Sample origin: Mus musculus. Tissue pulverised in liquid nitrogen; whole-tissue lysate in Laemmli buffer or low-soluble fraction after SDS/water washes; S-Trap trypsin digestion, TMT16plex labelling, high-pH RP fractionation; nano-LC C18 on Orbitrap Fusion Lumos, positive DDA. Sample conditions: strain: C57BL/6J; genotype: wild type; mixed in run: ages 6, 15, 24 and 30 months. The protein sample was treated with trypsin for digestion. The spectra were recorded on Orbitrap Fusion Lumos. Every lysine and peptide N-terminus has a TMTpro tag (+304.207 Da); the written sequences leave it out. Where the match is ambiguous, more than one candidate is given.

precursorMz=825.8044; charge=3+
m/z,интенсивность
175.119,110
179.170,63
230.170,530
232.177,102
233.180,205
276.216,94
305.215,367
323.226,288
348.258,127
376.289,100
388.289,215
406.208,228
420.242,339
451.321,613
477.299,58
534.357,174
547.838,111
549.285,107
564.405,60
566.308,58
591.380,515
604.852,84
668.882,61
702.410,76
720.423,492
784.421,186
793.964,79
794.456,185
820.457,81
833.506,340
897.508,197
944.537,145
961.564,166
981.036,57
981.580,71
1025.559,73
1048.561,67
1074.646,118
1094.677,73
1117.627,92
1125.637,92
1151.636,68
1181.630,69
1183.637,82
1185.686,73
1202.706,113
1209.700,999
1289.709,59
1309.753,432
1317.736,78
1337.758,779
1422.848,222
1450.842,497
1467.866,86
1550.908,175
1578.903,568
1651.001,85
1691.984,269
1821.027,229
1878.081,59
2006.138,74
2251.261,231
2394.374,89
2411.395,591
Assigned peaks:
305.215: cleaved tag
420.242: b1
451.321: y1
534.357: y2-CH4SO
547.838: b4++
549.285: b2
591.380: y3-CH4SO
720.423: y4-CH4SO
784.421: y4
833.506: y5-CH4SO
897.508: y5
961.564: y6-CH4SO
981.580: b3
1025.559: y6
1074.646: y7-CH4SO
1094.677: b4
1202.706: y8-CH4SO
1209.700: b5
1317.736: y9-CH4SO
1337.758: b6
1422.848: a7
1450.842: b7
1550.908: a8
1578.903: b8
1691.984: b9
1821.027: b10
Sequence: DEKLDQLQLEGM(+15.99)K 99%
Monoisotopic mass: 2474.3872 Da | Mass error: +1.7 ppm | Backbone bonds with an ion: 11 of 12 | Measured neutral mass: 2474.391 Da | Order not fixed by the main ion series: G11-M12